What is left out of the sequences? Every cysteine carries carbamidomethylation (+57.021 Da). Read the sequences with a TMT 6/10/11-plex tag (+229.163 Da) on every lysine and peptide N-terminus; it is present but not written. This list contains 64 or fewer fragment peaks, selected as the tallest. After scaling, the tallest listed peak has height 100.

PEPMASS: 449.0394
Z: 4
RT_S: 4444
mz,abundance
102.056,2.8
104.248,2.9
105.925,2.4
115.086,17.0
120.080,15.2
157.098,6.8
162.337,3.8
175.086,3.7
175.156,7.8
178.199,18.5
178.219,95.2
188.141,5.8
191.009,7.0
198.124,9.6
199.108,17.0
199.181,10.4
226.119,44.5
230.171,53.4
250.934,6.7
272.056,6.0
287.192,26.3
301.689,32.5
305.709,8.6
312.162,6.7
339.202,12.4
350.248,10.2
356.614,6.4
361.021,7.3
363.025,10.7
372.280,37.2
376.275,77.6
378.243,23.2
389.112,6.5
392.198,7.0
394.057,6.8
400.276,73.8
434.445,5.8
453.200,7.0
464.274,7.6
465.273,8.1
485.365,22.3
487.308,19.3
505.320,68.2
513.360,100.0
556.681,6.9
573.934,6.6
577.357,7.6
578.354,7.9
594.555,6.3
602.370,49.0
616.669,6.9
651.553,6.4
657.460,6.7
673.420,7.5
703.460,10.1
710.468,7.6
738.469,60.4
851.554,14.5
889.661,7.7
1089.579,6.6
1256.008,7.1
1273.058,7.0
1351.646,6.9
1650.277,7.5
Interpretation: GLIPQLIGVAPEK [60%]; GLLPQLLGVAPEK [40%]
Peak identities under the best match:
102.056: Imm-E
157.098: int(GV)
198.124: int(PQ-CO)
226.119: int(PQ)
230.171: whole tag
287.192: b1
301.689: y3(2+)
339.202: int(IPQ)
372.280: a2
376.275: y1
400.276: b2
485.365: a3
487.308: y2-H2O
505.320: y2
513.360: b3
602.370: y3
738.469: b5
851.554: b6

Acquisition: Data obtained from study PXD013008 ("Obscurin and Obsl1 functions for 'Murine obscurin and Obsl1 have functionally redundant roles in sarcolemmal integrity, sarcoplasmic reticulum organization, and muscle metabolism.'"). Sample species: Mus musculus. Conditions of this sample: run type: fraction series; material: soleus muscle. The protein sample was treated with trypsin for digestion. Run on LTQ Orbitrap Elite, fragmented with HCD.